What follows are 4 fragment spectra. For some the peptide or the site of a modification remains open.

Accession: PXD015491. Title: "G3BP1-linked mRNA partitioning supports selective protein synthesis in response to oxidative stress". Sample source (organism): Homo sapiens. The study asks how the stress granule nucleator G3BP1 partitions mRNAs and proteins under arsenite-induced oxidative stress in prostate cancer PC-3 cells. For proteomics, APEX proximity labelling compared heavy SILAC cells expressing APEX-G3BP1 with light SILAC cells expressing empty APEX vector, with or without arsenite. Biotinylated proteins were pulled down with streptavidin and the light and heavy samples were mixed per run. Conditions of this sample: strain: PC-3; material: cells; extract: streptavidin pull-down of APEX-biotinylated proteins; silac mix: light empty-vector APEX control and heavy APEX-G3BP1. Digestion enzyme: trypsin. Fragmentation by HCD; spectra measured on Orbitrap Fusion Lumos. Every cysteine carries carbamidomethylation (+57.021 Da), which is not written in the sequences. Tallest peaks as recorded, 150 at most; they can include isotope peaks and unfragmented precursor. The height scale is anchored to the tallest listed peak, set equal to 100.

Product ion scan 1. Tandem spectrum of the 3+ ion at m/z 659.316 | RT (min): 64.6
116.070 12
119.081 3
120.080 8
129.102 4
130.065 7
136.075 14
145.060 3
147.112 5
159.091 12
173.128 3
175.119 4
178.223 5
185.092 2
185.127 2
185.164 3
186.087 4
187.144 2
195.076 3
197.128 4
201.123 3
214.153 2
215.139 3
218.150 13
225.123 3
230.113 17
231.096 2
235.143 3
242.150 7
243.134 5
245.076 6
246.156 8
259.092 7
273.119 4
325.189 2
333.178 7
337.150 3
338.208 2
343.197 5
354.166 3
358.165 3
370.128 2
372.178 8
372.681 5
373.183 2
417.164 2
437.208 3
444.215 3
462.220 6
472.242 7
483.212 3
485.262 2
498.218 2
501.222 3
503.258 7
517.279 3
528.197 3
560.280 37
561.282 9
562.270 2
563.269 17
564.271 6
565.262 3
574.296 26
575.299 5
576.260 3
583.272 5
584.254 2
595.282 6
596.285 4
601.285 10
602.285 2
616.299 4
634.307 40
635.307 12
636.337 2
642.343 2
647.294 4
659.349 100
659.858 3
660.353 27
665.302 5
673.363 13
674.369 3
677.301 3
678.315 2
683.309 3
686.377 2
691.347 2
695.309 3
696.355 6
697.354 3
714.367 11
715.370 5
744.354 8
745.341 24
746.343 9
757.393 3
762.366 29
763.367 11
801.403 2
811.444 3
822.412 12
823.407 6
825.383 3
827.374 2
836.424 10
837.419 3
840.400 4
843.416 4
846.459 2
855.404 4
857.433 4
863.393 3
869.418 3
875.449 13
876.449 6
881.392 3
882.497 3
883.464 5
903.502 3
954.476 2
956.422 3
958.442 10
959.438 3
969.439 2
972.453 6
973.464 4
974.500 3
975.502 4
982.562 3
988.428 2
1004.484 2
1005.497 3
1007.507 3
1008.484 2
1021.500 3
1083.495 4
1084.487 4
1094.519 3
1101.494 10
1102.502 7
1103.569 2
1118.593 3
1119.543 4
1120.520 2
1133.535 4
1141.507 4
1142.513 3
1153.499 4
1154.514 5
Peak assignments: none made
Hits: unassigned

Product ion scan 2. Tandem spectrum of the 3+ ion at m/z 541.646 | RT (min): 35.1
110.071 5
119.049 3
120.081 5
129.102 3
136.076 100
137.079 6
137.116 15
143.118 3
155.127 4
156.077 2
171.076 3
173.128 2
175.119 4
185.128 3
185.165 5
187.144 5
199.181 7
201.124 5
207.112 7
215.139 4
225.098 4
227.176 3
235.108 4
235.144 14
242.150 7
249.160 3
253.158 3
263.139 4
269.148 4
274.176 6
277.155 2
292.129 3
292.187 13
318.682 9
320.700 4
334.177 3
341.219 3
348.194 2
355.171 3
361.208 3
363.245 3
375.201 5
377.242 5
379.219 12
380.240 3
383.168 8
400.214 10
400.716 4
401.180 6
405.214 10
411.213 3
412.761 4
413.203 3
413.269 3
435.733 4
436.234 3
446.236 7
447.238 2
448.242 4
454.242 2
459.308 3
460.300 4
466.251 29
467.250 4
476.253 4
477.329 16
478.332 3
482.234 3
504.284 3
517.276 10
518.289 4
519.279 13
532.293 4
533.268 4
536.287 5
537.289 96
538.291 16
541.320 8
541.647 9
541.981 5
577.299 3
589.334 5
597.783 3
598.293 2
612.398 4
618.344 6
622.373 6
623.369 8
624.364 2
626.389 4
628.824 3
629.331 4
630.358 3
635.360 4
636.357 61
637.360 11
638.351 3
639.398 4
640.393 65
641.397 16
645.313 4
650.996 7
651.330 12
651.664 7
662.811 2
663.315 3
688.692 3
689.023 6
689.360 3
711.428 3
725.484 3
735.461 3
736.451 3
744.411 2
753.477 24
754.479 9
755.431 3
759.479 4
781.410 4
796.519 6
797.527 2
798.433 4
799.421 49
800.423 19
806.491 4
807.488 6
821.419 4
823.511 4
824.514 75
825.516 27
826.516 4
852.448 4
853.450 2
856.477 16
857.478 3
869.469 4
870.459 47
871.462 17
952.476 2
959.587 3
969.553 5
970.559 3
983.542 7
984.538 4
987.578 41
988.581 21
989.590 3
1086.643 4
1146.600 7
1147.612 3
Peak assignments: [(155.13, "y1+"), (292.19, "y2+"), (379.22, "y3+"), (466.25, "y4+"), (537.29, "y5+"), (269.15, "y5++"), (636.36, "y6+"), (318.68, "y6++"), (799.42, "y7+"), (400.21, "y7++"), (870.46, "y8+"), (435.73, "y8++"), (983.54, "y9+"), (1146.60, "y10+"), (477.33, "b4+"), (640.39, "b5+"), (320.70, "b5++"), (753.48, "b6+"), (377.24, "b6++"), (824.51, "b7+"), (412.76, "b7++"), (987.58, "b8+"), (1086.64, "b9+"), (137.12, "y1-H2O+"), (274.18, "y2-H2O+"), (361.21, "y3-H2O+"), (448.24, "y4-H2O+"), (519.28, "y5-H2O+"), (618.34, "y6-H2O+"), (781.41, "y7-H2O+"), (852.45, "y8-H2O+"), (460.30, "b4-NH3+"), (623.37, "b5-NH3+"), (735.46, "b6-H2O+"), (736.45, "b6-NH3+"), (807.49, "b7-NH3+"), (612.40, "a5+"), (725.48, "a6+"), (796.52, "a7+"), (959.59, "a8+"), (541.65, "p+++"), (185.13, "internal LA"), (207.11, "internal AY-CO"), (225.10, "internal SH"), (235.11, "internal AY"), (235.14, "internal YV-CO"), (242.15, "internal IQ"), (249.16, "internal YL-CO"), (263.14, "internal YV"), (277.16, "internal YL"), (292.13, "internal QY"), (334.18, "internal AYV"), (341.22, "internal VIQ"), (348.19, "internal YLA"), (383.17, "internal ASSH"), (405.21, "internal IQY"), (476.25, "internal QYLA"), (504.28, "internal VIQY"), (110.07, "imm. H"), (136.08, "imm. Y"), (137.08, "imm. Y 13C"), (400.72, "y7++ 13C"), (436.23, "y8++ 13C"), (478.33, "b4+ 13C"), (538.29, "y5+ 13C"), (541.98, "p+++ 13C"), (637.36, "y6+ 13C"), (641.40, "b5+ 13C"), (754.48, "b6+ 13C"), (797.53, "a7+ 13C"), (800.42, "y7+ 13C"), (825.52, "b7+ 13C"), (826.52, "b7+ 13C2"), (853.45, "y8-H2O+ 13C"), (871.46, "y8+ 13C"), (984.54, "y9+ 13C"), (988.58, "b8+ 13C"), (989.59, "b8+ 13C2"), (1147.61, "y10+ 13C")]
Hits:
1) K(+8.01)VIQYLAYVASSHK(+8.01) | 99%
Matched intensity: 78% | Stretches of unproven order: K1-Q4

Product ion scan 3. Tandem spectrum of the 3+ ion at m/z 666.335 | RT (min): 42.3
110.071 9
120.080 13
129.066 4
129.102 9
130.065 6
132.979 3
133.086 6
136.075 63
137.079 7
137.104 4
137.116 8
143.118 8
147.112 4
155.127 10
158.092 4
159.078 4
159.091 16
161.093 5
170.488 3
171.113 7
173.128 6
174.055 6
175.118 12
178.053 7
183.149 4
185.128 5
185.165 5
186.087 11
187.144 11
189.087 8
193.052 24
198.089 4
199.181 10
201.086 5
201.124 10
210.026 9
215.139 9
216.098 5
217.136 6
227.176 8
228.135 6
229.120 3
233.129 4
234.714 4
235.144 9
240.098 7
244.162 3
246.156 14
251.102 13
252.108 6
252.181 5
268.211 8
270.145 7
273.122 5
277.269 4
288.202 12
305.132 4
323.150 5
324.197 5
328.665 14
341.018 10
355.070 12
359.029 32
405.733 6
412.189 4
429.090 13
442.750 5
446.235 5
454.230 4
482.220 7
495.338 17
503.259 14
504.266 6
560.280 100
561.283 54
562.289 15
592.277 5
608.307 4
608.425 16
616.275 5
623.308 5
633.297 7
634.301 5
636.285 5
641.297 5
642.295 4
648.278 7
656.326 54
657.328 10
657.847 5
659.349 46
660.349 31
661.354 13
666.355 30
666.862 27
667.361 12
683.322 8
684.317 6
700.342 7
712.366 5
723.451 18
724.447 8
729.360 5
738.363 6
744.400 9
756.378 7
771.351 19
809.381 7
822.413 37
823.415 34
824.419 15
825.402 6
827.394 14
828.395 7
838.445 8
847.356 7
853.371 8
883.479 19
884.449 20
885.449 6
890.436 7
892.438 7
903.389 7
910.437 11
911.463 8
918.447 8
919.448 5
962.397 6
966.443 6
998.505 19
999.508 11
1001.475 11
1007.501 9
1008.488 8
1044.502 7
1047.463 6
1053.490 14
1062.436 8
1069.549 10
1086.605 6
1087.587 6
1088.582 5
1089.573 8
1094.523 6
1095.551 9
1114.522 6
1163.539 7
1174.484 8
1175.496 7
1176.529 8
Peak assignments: [(155.13, "y1+"), (268.21, "y2+"), (495.34, "y5+"), (608.43, "y6+"), (723.45, "y7+"), (883.48, "y8+"), (998.51, "y9+"), (1069.55, "y10+"), (738.36, "y14++"), (189.09, "b2+"), (756.38, "b7+"), (827.39, "b8+"), (1114.52, "b11+"), (137.12, "y1-H2O+"), (729.36, "y14-H2O++"), (270.15, "b3-H2O+"), (809.38, "b8-H2O+"), (910.44, "b9-H2O+"), (771.35, "b15-H2O++"), (161.09, "a2+"), (228.14, "internal GAV"), (110.07, "imm. H"), (136.08, "imm. Y"), (137.08, "imm. Y 13C"), (724.45, "y7+ 13C"), (828.40, "b8+ 13C"), (999.51, "y9+ 13C")]
Hits:
1) STVPHAYATADCDLGAVLK(+8.01) | 99%
Matched intensity: 20% | Stretches of unproven order: S1-T2, V3-H5, A6-Y7, G15-V17

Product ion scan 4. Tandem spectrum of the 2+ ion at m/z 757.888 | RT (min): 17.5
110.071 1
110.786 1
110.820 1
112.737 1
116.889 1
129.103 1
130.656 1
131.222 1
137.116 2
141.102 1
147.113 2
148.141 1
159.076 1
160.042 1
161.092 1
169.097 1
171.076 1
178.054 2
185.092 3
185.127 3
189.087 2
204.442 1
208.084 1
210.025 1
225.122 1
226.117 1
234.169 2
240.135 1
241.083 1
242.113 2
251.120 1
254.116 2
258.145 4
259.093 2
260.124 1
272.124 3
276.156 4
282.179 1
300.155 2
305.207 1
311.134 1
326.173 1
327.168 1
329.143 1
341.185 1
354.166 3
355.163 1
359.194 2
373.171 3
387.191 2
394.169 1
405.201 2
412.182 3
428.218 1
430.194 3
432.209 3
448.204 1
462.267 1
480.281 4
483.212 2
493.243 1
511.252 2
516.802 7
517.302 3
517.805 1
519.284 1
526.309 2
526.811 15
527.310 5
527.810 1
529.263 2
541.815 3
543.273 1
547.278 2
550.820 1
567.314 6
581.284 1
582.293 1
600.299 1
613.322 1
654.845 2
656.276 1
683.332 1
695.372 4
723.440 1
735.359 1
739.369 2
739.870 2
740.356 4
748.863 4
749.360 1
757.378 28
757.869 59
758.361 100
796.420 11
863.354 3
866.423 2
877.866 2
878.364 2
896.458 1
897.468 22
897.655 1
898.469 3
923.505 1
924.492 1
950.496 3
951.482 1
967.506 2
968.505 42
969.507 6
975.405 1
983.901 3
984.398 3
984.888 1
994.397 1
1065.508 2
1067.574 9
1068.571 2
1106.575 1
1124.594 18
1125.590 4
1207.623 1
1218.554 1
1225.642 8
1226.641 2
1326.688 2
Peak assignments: [(185.13, "y1+"), (282.18, "y2+"), (480.28, "y4+"), (567.31, "y5+"), (695.37, "y6+"), (796.42, "y7+"), (897.47, "y8+"), (968.51, "y9+"), (1067.57, "y10+"), (1124.59, "y11+"), (1225.64, "y12+"), (613.32, "y12++"), (1326.69, "y13+"), (189.09, "b2+"), (448.20, "b5+"), (547.28, "b6+"), (462.27, "y4-H2O+"), (950.50, "y9-H2O+"), (951.48, "y9-NH3+"), (1106.58, "y11-H2O+"), (1207.62, "y12-H2O+"), (654.85, "y13-H2O++"), (171.08, "b2-H2O+"), (272.12, "b3-H2O+"), (373.17, "b4-H2O+"), (430.19, "b5-H2O+"), (529.26, "b6-H2O+"), (600.30, "b7-H2O+"), (161.09, "a2+"), (159.08, "internal TG"), (185.09, "internal SP"), (240.14, "internal TGV-H2O"), (242.11, "internal TTG-H2O"), (258.15, "internal TGV"), (260.12, "internal TTG"), (359.19, "internal TTGV"), (898.47, "y8+ 13C"), (969.51, "y9+ 13C"), (1068.57, "y10+ 13C"), (1125.59, "y11+ 13C"), (1226.64, "y12+ 13C")]
Hits:
1) TSTTGVATTQSPTPR(+10.01) | 99%
Matched intensity: 37% | Stretches of unproven order: T1-S2, P12-T13